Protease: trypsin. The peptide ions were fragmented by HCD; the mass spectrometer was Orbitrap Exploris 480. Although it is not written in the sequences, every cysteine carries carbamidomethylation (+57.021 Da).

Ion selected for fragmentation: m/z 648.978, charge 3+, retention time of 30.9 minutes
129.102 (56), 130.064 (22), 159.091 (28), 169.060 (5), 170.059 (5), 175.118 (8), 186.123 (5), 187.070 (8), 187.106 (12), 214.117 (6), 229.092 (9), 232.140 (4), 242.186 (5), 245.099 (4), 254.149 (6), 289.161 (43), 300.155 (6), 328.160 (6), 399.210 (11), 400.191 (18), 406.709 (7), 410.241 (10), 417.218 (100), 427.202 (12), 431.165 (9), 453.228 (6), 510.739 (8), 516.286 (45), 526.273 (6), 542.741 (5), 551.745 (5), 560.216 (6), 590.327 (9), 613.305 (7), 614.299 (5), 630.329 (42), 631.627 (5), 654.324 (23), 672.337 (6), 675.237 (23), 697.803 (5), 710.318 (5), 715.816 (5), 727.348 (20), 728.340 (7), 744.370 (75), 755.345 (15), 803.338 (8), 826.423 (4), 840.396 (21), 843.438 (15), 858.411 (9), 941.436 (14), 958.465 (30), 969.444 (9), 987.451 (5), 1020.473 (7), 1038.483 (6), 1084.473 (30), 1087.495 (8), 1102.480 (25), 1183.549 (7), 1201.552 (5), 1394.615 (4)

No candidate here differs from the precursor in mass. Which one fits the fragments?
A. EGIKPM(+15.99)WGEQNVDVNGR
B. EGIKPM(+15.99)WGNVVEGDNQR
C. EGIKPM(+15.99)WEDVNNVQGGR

C, namely EGIKPM(+15.99)WEDVNNVQGGR. Looking at matched b and y ions, we get 7 for A, 7 for B and 17 for C.

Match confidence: very high
Explained peaks: y4 at 417.218 | y7 at 744.370 | y5 at 516.286 | y3 at 289.161 | y6 at 630.329 | b9-18 at 1084.473 | y9 at 958.465 | immonium W at 159.091 | b9 at 1102.480 | internal-PM(+15.99)WED at 675.237 | b6-18 at 654.324 | b7-18 at 840.396 | y7-17 at 727.348 | y4-17 at 400.191 | y8 at 843.438 | y9-17 at 941.436 | y4-18 at 399.210 | b4-18 at 410.241 | internal-NN at 229.092 | b7 at 858.411 | b8-18 at 969.444 | b2 at 187.070 | y1 at 175.118 | y6-17 at 613.305 | b10-18 at 1183.549 | internal-VN at 214.117 | b9-64 at 1038.483 | internal-PM(+15.99)WE at 560.216 | b5-18(2+) at 254.149 | b6-17(2+) at 328.160 | b3 at 300.155 | b6 at 672.337 | b8 at 987.451 | b9(2+) at 551.745 | internal-VN-28 at 186.123 | b10 at 1201.552 | internal-IK at 242.186 | b9-18(2+) at 542.741 | b2-18 at 169.060 | y2 at 232.140